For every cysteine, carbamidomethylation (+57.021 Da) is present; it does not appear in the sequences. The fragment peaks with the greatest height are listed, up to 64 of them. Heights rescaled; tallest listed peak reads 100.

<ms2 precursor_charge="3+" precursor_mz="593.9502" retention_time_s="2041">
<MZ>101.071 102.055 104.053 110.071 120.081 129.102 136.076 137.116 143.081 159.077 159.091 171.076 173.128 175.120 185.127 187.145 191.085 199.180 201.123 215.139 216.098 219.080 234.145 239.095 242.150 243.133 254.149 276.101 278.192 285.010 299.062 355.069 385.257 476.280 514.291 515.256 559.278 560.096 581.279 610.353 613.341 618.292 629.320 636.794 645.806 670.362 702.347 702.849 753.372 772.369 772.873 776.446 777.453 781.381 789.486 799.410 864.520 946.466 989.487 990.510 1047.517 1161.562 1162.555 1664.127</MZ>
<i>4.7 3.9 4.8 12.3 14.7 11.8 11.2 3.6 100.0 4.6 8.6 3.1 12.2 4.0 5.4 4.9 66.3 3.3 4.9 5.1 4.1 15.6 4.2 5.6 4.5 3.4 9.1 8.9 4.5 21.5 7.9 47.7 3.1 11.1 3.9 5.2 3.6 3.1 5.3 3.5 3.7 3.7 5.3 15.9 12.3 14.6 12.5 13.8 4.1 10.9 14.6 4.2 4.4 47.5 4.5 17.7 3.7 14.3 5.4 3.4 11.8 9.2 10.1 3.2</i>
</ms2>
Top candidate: SMGTLENTFEGHKSKN, 99%
Modifications: none
Elemental formula: C74H118N22O27S
Monoisotopic mass: 1778.8257 Da
Precursor mass error: +1.7 ppm
Explained intensity: 53%
Cleavages seen: 11 of 15
Taxon: Homo sapiens
Residues the ladder does not order: S1-M2, K13-N16
Marked peaks: 102.055: imm. E | 104.053: imm. M | 110.071: imm. H | 120.081: imm. F | 159.077: GT internal | 187.145: TL-CO internal | 191.085: a2 | 215.139: TL internal | 216.098: NT internal | 219.080: b2 | 243.133: LE internal | 276.101: b3 | 476.280: y4 | 515.256: y9-H2O(2+) | 581.279: y10(2+) | 613.341: y5 | 636.794: y11-H2O(2+) | 645.806: y11(2+) | 670.362: y6 | 702.347: y12(2+) | 702.849: y12(2+) 13C | 772.369: y14-H2O(2+) | 772.873: y14-NH3(2+) | 781.381: y14(2+) | 799.410: y7 | 946.466: y8 | 1047.517: y9 | 1161.562: y10 | 1162.555: y10 13C

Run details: The analysed material came from Homo sapiens. Experimental condition: extract: diGly (K-epsilon-GG) ubiquitin remnant enrichment; method: triplex SILAC (light/medium/heavy), basic reversed-phase fractionation, Q Exactive; silac mix: light DMSO, medium lenalidomide 1 uM, heavy lenalidomide 10 uM; fraction: 7. Method used for fragmentation: HCD.